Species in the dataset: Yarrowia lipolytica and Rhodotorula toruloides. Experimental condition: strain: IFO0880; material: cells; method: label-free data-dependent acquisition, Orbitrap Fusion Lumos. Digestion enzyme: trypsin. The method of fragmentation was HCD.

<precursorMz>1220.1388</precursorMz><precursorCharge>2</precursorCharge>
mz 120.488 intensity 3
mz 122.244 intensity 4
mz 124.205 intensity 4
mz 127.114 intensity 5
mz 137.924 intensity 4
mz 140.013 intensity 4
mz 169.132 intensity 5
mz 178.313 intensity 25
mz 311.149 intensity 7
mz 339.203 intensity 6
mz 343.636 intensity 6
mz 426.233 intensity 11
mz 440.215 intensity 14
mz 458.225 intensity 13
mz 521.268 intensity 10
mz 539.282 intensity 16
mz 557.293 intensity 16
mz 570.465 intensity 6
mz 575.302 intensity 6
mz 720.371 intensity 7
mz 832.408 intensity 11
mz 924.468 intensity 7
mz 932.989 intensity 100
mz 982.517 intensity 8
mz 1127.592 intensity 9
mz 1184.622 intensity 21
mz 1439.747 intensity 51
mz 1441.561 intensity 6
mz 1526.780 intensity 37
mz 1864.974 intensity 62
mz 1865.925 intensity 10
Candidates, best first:
1. TVSTSVPLQSPSAGPVVSAAQAAADK 90%
Mods: none | Chemical formula: C104H175N29O38 | Precursor mass error: -0.9 ppm | Explained intensity: 74%
Fragment annotation:
| m/z | ion |
|---|---|
| 339.203 | internal-PLQ |
| 426.233 | internal-PLQS |
| 458.225 | b5-18 |
| 557.293 | b6-18 |
| 575.302 | b6 |
| 720.371 | y16^2+ |
| 832.408 | y9 |
| 924.468 | y20-17^2+ |
| 932.989 | y20^2+ |
| 982.517 | y21^2+ |
| 1127.592 | y12 |
| 1184.622 | b12 |
| 1439.747 | y16 |
| 1526.780 | y17 |
| 1864.974 | y20 |